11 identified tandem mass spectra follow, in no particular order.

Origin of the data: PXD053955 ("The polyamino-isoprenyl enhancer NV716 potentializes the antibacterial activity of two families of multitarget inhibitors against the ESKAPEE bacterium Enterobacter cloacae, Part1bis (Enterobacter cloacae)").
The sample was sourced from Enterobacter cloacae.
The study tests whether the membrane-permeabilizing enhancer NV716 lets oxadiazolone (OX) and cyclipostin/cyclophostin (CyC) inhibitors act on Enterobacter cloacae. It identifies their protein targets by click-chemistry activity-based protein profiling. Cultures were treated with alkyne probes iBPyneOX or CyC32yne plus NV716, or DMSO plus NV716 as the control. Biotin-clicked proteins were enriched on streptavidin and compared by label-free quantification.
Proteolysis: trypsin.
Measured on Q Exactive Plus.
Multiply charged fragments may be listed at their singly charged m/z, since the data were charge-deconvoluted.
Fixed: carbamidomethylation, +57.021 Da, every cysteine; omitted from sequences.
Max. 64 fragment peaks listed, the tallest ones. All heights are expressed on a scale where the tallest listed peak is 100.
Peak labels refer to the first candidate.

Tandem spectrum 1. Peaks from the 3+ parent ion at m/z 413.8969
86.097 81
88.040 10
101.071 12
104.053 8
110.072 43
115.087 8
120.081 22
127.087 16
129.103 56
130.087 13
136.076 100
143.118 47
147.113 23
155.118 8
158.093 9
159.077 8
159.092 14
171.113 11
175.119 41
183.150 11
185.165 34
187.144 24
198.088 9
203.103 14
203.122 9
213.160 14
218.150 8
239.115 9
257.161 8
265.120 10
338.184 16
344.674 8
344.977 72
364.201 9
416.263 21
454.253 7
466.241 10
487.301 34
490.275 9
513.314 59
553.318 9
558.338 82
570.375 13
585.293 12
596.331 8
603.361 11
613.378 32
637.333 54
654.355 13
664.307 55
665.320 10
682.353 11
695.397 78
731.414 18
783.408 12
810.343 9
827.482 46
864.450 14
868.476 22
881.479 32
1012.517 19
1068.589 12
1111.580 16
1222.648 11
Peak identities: 86.097 is imm L/I, 101.071 is imm Q, 104.053 is imm M, 110.072 is imm H, 158.093 is y1-NH3+, 159.092 is imm W, 175.119 is y1+, 416.263 is y3+, 487.301 is y4+, 558.338 is y5+, 654.355 is a5+, 665.320 is b5-NH3+, 682.353 is b5+, 695.397 is y6+, 864.450 is y7-NH3+, 881.479 is y7+, 1012.517 is y8+, 1111.580 is y9+
Suggested sequence: KVMWHAAQIR [99%]
Monoisotopic mass: 1238.6706 Da

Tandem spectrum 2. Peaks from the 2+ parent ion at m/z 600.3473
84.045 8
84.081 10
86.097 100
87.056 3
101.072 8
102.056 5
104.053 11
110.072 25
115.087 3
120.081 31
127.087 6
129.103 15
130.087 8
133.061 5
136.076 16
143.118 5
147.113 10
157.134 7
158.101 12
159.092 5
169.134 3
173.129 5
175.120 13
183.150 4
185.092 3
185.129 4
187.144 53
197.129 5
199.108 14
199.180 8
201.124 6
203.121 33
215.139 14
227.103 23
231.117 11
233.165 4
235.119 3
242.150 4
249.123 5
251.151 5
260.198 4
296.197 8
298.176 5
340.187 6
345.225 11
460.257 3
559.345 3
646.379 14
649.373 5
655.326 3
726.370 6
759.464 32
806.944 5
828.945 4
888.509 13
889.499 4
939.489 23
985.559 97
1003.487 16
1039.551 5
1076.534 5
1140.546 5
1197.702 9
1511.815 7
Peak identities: 84.045 is imm E-H2O, 84.081 is imm K-NH3, 86.097 is imm L/I, 102.056 is imm E, 129.103 is y1-H2O+, 130.087 is y1-NH3+, 147.113 is y1+, 157.134 is int AL-CO, 173.129 is int LS-CO, 185.129 is int AL, 187.144 is a2+, 197.129 is b2-H2O+, 199.108 is int PE-CO, 201.124 is int LS, 215.139 is b2+, 227.103 is int PE, 260.198 is y2+, 340.187 is int LPE, 559.345 is y5+, 646.379 is y6+, 759.464 is y7+, 888.509 is y8+, 985.559 is y9+
Suggested sequence: TLPELSVEALK [99%]
Monoisotopic mass: 1198.6809 Da

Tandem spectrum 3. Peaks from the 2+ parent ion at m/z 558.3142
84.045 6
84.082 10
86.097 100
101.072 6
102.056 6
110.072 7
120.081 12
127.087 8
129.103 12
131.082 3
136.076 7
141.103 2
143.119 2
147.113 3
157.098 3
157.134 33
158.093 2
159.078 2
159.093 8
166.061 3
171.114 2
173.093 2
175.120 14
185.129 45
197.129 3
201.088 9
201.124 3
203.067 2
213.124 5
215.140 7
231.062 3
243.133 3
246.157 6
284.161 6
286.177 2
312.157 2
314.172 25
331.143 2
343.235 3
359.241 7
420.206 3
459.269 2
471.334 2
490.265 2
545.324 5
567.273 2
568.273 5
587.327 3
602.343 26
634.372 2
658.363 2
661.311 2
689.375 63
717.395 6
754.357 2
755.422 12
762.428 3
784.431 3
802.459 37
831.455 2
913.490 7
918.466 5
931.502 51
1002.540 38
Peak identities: 84.045 is imm E-H2O, 86.097 is imm L/I, 102.056 is imm E, 157.134 is a2+, 158.093 is y1-NH3+, 159.093 is imm W, 173.093 is int AE-CO, 175.120 is y1+, 185.129 is b2+, 201.088 is int AE, 201.124 is int LS, 215.140 is int EL-CO, 243.133 is int EL, 246.157 is y2+, 286.177 is a3+, 314.172 is b3+, 331.143 is int SGW, 359.241 is y3+, 545.324 is y4+, 602.343 is y5+, 689.375 is y6+, 802.459 is y7+, 913.490 is y8-H2O+, 931.502 is y8+, 1002.540 is y9+
Suggested sequence: IAELSGWIAR [99%]
Monoisotopic mass: 1114.6135 Da; Species: Enterobacter cloacae

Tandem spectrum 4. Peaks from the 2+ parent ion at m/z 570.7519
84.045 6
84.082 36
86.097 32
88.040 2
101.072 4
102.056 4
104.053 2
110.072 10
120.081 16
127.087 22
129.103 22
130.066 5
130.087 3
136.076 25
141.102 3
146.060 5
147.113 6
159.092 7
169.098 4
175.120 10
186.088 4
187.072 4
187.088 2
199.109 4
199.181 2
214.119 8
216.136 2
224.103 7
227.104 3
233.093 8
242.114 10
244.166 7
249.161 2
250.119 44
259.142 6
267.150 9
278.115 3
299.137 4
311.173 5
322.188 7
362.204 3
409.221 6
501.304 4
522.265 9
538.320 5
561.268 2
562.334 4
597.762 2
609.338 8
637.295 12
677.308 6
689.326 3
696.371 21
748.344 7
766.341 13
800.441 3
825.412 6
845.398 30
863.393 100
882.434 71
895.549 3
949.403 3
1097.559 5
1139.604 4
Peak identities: 84.045 is imm E-H2O, 88.040 is imm D, 102.056 is imm E, 120.081 is imm F, 136.076 is imm Y, 175.120 is y1+, 250.119 is a2+, 278.115 is b2+, 322.188 is y2+, 522.265 is y4+, 637.295 is y5+, 766.341 is y6+, 863.393 is y7+
Suggested sequence: NYPEDAEFR [99%]
Monoisotopic mass: 1139.4884 Da; Species: Enterobacter cloacae

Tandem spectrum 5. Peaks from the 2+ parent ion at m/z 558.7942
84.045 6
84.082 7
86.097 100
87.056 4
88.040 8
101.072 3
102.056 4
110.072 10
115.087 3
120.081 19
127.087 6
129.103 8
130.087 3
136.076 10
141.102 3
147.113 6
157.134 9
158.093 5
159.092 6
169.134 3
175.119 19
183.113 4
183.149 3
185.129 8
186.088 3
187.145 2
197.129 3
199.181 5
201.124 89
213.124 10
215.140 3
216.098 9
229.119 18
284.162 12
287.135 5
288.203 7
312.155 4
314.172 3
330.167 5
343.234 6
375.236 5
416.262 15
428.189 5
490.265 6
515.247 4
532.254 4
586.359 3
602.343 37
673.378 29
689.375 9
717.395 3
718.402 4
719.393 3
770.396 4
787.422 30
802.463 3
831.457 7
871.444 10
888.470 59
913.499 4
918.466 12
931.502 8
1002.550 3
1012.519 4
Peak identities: 84.045 is imm Q-NH3, 86.097 is imm L/I, 87.056 is imm N, 88.040 is a1+, 101.072 is imm Q, 158.093 is y1-NH3+, 159.092 is imm W, 175.119 is y1+, 186.088 is int NA, 187.145 is int IT-CO, 197.129 is int IT-H2O, 201.124 is a2+, 215.140 is int IT, 216.098 is int TN, 229.119 is b2+, 287.135 is int TNA, 288.203 is y2+, 312.155 is b3-H2O+, 330.167 is b3+, 416.262 is y3+, 515.247 is b5+, 602.343 is y4+, 673.378 is y5+, 770.396 is y6-NH3+, 787.422 is y6+, 871.444 is y7-NH3+, 888.470 is y7+
Suggested sequence: DITNAWQLR [99%]
Monoisotopic mass: 1115.5724 Da; Species: Enterobacter cloacae

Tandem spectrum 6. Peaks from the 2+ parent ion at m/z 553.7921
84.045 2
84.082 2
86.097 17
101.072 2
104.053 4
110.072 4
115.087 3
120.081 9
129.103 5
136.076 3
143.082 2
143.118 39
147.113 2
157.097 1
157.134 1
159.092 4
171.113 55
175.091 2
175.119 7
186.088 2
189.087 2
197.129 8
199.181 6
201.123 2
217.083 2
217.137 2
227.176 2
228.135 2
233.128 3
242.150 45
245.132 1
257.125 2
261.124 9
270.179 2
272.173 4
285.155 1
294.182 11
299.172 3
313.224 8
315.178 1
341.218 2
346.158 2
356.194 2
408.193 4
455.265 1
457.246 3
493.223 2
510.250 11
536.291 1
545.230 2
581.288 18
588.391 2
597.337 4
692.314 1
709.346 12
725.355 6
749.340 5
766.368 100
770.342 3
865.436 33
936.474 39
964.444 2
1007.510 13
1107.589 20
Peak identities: 84.045 is imm Q-NH3, 101.072 is imm Q, 104.053 is imm M, 115.087 is int AA-CO, 120.081 is imm F, 129.103 is int VG-CO, 143.082 is int AA, 143.118 is a2+, 157.097 is int VG, 171.113 is b2+, 175.119 is y1+, 186.088 is int GQ, 228.135 is int AVG, 242.150 is b3+, 257.125 is int GQA, 285.155 is int VGQ, 299.172 is int AAVG, 313.224 is a4+, 341.218 is b4+, 346.158 is y3-NH3+, 356.194 is int AVGQ, 493.223 is y4-NH3+, 510.250 is y4+, 581.288 is y5+, 597.337 is b7+, 692.314 is y6-NH3+, 709.346 is y6+, 749.340 is y7-NH3+, 766.368 is y7+, 865.436 is y8+, 936.474 is y9+, 1007.510 is y10+
Suggested sequence: VAAVGQAFGMR [99%]
Monoisotopic mass: 1105.5702 Da; Species: Enterobacter cloacae

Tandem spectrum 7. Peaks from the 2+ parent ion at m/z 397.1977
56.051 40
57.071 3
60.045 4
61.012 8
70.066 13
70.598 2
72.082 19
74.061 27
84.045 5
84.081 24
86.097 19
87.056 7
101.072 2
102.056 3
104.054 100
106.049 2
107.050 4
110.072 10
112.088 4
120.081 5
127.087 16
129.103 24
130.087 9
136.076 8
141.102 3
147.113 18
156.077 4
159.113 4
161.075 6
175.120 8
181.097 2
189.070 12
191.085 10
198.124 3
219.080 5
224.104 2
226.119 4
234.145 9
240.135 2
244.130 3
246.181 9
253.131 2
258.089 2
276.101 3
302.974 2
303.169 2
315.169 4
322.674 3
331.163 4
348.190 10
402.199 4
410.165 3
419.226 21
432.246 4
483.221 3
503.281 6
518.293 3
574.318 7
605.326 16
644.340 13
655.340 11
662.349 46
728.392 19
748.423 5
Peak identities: 60.045 is imm S, 72.082 is imm V, 84.081 is imm K-NH3, 87.056 is imm N, 104.054 is imm M, 129.103 is y1-H2O+, 130.087 is y1-NH3+, 147.113 is y1+, 161.075 is a2+, 189.070 is b2+, 226.119 is int GSV-H2O, 234.145 is y2+, 244.130 is int GSV, 258.089 is b3-H2O+, 276.101 is b3+, 303.169 is y6++, 315.169 is int GSVA, 322.674 is y7-H2O++, 331.163 is y3-NH3+, 348.190 is y3+, 402.199 is y4-NH3+, 419.226 is y4+, 518.293 is y5+, 605.326 is y6+, 644.340 is y7-H2O+, 662.349 is y7+
Suggested sequence: MGSVANSK [99%]
Monoisotopic mass: 792.3800 Da; Species: Enterobacter cloacae

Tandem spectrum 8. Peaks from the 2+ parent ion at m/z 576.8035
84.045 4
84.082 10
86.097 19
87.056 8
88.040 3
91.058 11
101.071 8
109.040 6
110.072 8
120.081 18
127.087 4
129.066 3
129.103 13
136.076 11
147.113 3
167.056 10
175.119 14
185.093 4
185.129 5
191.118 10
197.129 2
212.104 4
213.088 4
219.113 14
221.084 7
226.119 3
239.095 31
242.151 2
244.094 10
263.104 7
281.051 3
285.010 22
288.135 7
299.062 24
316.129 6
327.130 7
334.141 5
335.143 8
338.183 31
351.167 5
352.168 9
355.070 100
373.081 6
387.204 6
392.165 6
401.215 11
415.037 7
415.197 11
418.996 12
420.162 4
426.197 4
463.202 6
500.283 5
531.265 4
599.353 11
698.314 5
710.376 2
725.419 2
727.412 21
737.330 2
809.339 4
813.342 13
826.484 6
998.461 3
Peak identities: 84.045 is imm E-H2O, 87.056 is imm N, 88.040 is a1+, 101.071 is imm Q, 175.119 is y1+, 185.093 is a2+, 213.088 is b2+, 327.130 is b3+, 401.215 is y3+, 426.197 is b4+, 500.283 is y4+, 599.353 is y5+, 727.412 is y6+, 826.484 is y7+
Suggested sequence: DPNVQVVPER [90%]
Monoisotopic mass: 1151.5935 Da

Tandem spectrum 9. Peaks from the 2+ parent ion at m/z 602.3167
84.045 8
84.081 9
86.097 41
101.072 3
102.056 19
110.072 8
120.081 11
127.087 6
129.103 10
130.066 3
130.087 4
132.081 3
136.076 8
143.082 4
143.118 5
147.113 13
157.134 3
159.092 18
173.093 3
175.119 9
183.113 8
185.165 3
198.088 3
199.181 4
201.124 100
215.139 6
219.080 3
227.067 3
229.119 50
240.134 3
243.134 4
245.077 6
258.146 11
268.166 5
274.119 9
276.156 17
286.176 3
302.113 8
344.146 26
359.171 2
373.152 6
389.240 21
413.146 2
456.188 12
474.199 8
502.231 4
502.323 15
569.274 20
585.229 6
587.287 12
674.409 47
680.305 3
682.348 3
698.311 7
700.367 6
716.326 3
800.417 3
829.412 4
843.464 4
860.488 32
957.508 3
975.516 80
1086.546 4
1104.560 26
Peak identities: 84.045 is imm E-H2O, 84.081 is imm K-NH3, 86.097 is imm L/I, 102.056 is imm E, 129.103 is y1-H2O+, 130.087 is y1-NH3+, 147.113 is y1+, 159.092 is imm W, 173.093 is int AT, 201.124 is a2+, 215.139 is int TL, 227.067 is int ED-H2O, 229.119 is b2+, 243.134 is int IE, 245.077 is int ED, 258.146 is y2-H2O+, 268.166 is int ATL-H2O, 274.119 is int DW-CO, 276.156 is y2+, 286.176 is int ATL, 302.113 is int DW, 344.146 is b3+, 359.171 is int WAT, 373.152 is int DWA, 389.240 is y3+, 474.199 is int DWAT, 502.323 is y4+, 674.409 is y6+, 843.464 is y7-NH3+, 860.488 is y7+, 957.508 is y8-H2O+, 975.516 is y8+, 1086.546 is y9-H2O+, 1104.560 is y9+
Suggested sequence: VEDWATLIEK [99%]
Monoisotopic mass: 1202.6183 Da; Species: Enterobacter cloacae

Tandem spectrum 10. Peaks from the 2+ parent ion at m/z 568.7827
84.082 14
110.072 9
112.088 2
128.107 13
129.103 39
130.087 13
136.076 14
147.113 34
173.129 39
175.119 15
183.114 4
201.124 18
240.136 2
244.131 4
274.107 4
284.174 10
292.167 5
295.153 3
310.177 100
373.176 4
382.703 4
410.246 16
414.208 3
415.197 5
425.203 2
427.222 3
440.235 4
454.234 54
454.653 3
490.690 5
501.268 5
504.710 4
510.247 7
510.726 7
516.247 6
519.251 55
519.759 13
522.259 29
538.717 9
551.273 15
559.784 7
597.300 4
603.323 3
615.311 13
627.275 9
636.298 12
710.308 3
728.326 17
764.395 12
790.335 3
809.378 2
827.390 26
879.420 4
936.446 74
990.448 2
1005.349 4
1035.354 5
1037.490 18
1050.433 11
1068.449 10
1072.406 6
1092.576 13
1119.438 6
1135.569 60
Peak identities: 84.082 is imm K-NH3, 129.103 is y1-H2O+, 130.087 is y1-NH3+, 136.076 is imm Y, 147.113 is y1+, 173.129 is a2+, 183.114 is b2-H2O+, 201.124 is b2+, 240.136 is b3-H2O+, 244.131 is int DK, 292.167 is y2-H2O+, 310.177 is y2+, 373.176 is b4+, 382.703 is y6++, 415.197 is int GDKN, 425.203 is y3+, 501.268 is b5+, 510.247 is y9-H2O++, 519.251 is y9++, 522.259 is y4+, 559.784 is parent-H2O++, 597.300 is b6-H2O+, 615.311 is b6+, 636.298 is y5+, 764.395 is y6+, 809.378 is b8-H2O+, 827.390 is b8+, 879.420 is y7+, 936.446 is y8+, 990.448 is b9+, 1037.490 is y9+
Suggested sequence: VTGDKNPDYK [99%]
Monoisotopic mass: 1135.5510 Da

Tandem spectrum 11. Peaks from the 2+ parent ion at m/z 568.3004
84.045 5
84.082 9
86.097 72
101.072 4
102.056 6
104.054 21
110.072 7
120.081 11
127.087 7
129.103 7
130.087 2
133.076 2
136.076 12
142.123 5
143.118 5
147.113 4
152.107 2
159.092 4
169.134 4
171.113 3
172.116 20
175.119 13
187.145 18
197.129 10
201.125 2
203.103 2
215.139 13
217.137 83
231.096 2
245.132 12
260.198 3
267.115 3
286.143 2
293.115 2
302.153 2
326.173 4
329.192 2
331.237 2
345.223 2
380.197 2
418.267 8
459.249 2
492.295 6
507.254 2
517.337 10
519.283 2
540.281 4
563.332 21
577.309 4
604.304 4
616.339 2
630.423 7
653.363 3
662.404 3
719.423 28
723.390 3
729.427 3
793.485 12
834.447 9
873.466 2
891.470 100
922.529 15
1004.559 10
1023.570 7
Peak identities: 86.097 is imm L/I, 104.054 is imm M, 120.081 is imm F, 143.118 is int IG-CO, 171.113 is int IG, 175.119 is y1+, 217.137 is a2+, 245.132 is b2+, 286.143 is int IGD, 302.153 is b3+, 345.223 is y3+, 492.295 is y4+, 563.332 is y5+, 662.404 is y6+, 719.423 is y7+, 834.447 is y8+, 873.466 is y9-H2O+, 891.470 is y9+, 1004.559 is y10+
Suggested sequence: MIGDGVAFAVR [99%]
Monoisotopic mass: 1134.5856 Da